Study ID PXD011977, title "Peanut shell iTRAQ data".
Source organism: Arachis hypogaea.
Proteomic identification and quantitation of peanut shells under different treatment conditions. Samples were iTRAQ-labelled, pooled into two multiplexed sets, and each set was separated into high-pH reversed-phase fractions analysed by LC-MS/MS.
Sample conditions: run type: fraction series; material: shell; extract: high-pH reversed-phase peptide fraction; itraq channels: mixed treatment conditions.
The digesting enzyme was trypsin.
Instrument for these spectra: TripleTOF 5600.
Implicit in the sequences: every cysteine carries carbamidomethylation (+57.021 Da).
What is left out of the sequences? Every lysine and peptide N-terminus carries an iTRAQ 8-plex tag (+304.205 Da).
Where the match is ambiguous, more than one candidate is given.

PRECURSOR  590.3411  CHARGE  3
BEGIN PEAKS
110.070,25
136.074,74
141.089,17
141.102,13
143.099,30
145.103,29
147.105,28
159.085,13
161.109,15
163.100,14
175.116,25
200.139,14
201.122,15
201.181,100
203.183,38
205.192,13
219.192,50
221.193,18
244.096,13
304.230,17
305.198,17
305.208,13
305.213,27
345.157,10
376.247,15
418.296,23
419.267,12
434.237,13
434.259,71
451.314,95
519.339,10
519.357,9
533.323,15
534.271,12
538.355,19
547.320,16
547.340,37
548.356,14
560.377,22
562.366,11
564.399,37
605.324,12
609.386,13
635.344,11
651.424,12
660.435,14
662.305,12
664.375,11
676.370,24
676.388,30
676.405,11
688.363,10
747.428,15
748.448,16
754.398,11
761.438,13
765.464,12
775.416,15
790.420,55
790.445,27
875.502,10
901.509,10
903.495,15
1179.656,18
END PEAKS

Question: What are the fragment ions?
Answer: 451.314 is y1, 434.259 is b1, 790.420 is b4, 564.399 is y2, 547.340 is b2, 676.388 is b3, 305.213 is cleaved tag, 547.320 is y7^2, 748.448 is y4-NH3, 903.495 is b5, 765.464 is y4, 651.424 is y3, 519.339 is a2, 875.502 is a5

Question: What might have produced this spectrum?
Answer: ELENLTNSLK 0.99